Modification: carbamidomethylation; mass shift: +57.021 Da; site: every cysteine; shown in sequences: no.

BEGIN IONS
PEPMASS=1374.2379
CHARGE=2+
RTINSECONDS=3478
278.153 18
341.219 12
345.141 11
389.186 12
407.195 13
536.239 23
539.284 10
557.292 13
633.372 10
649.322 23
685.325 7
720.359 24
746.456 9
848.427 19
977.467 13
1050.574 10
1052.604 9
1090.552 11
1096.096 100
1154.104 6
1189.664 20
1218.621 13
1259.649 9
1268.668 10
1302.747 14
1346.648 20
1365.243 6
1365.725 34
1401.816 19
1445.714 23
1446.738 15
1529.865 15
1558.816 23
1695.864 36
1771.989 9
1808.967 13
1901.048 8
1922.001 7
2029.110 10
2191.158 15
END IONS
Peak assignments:
278.153: y2
407.195: y3
536.239: y4
649.322: y5
720.359: y6
848.427: y7
977.467: y8
1090.552: y9
1218.621: y10
1346.648: y11
1445.714: y12
1558.816: y13
1695.864: y14
1808.967: y15
2191.158: y19
1096.096: y19 2+
341.219: b3
557.292: b5
1052.604: b10
1189.664: b11
1302.747: b12
1401.816: b13
1529.865: b14
389.186: y3-H2O
1259.649: y22-NH3 2+
539.284: b5-H2O
1365.243: parent-H2O 2+
1365.725: parent-NH3 2+
345.141: int QTD
633.372: int PATLLH
Possible sequences:
* VLQTDPATLLHLVQQLEQALEEMK, probability 0.99
Modifications: none
Formula: C121H203N31O39S
Share of listed intensity explained: 86%
Protein match: COMM domain-containing protein 2 (COMMD2, Q86X83)
Residues: 164-187
Residues the ladder does not order: V1-Q3, T4-D5, P6-L9, M23-K24

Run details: Biological source: Homo sapiens. The digestion used trypsin. MS2 fragmentation method: HCD.